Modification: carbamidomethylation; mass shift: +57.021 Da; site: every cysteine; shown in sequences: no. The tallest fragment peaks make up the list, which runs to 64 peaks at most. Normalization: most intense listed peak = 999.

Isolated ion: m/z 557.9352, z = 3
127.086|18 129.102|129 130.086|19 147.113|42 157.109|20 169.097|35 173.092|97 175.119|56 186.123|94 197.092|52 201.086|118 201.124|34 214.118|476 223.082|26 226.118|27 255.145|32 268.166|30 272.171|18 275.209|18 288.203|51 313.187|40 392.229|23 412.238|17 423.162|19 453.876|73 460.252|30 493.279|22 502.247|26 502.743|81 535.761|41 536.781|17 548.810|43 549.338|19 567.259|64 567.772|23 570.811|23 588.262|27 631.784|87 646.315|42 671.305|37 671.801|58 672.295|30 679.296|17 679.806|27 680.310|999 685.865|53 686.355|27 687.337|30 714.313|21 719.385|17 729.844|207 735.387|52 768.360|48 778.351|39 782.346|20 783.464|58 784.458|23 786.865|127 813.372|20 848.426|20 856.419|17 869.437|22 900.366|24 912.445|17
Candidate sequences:
#1 VNVPEESRN(+0.98)GETSPR	90%
PTMs: deamidation on N9
Formula: C67H110N22O28
Monoisotopic mass: 1670.7860 Da
Matched intensity: 64%
Precursor neutral mass: 1670.784 Da
What each peak is: 680.310 (y12^2), 214.118 (b2), 729.844 (y13^2), 786.865 (y14^2), 186.123 (a2), 631.784 (y11^2), 502.743 (y9^2), 453.876 (y12^3), 567.259 (y10^2), 671.801 (y12-NH3^2), 175.119 (y1), 197.092 (b2-NH3), 646.315 (y6), 313.187 (b3), 778.351 (y14-NH3^2), 671.305 (y12-H2O^2), 255.145 (y2-NH3), 460.252 (y4), 392.229 (b4-H2O), 157.109 (y1-H2O), 272.171 (y2)

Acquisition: Species listed for the study: Homo sapiens and Mus musculus. Sample details: strain: C57BL/6; material: cerebellum; genotype: Sacs knockout; extract: whole tissue lysate (8 M urea); method: Orbitrap Exploris 480. The digesting enzyme was trypsin. The spectra were recorded with HCD fragmentation.